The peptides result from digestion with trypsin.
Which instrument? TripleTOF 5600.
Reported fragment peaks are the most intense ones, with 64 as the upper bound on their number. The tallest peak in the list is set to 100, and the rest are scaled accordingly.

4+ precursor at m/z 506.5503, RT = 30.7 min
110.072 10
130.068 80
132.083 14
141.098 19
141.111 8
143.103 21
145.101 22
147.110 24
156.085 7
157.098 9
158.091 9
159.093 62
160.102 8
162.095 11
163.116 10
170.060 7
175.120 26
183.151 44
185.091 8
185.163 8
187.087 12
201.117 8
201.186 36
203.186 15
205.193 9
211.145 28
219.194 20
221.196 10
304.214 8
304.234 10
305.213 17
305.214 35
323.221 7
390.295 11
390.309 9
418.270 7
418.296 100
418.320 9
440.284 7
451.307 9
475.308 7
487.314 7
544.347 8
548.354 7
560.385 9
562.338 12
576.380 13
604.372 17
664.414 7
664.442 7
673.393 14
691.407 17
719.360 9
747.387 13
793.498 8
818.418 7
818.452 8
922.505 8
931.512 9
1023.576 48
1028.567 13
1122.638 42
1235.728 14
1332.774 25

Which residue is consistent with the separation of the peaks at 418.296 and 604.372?
Gap 186.076: tryptophan (W), residue mass 186.079.

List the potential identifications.
[iTRAQ8plex]-IWSPLVTEEGK[iTRAQ8plex]R - 99%

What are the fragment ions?
- y1-NH3, 158.091
- imm(W), 159.093
- y1, 175.120
- y2^2+, 304.214
- intact tag, 305.213
- a1, 390.295
- b1, 418.296
- a2, 576.380
- b2, 604.372
- y3, 664.442
- b3-H2O, 673.393
- b3, 691.407
- y4, 793.498
- y6, 1023.576
- y7, 1122.638
- y8, 1235.728
- y9, 1332.774

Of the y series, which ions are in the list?
y1, y2, y3, y4, y6, y7, y8 and y9.